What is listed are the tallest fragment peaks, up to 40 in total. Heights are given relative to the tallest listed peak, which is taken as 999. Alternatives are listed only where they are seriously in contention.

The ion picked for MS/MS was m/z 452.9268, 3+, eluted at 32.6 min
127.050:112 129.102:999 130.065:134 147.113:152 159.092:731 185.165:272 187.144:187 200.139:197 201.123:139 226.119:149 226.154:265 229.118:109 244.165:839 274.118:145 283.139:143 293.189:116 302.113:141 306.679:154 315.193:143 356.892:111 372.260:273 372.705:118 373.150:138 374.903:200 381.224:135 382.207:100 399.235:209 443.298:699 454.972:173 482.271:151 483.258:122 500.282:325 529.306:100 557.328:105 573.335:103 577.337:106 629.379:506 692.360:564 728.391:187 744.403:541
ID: GNKVTLDWAKPK - high
Calculated mass: 1355.7561 Da
Precursor error: +1.8 ppm
Share of listed intensity explained: 77%
Cleavages seen: 9 of 11
Protein's organism: Homo sapiens
Precursor neutral mass: 1355.759 Da
Explained peaks: [(129.102, "y1-H2O+"), (244.165, "y2+"), (159.092, "imm(W)"), (443.298, "y4+"), (744.403, "y6+"), (629.379, "y5+"), (500.282, "b5+"), (372.260, "y3+"), (226.154, "y2-H2O+"), (399.235, "b4+"), (200.139, "int. AK"), (728.391, "b7+"), (306.679, "y5-NH3++"), (147.113, "y1+"), (482.271, "b5-H2O+"), (274.118, "int. DW-CO"), (283.139, "b3-NH3+"), (315.193, "y5++"), (302.113, "int. DW"), (201.123, "int. VT"), (373.150, "int. DWA"), (381.224, "b4-H2O+"), (483.258, "b5-NH3+"), (372.705, "y6++"), (229.118, "int. LD"), (529.306, "y9++"), (382.207, "b4-NH3+")]

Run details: Species: Homo sapiens. MS/MS fragmentation: HCD.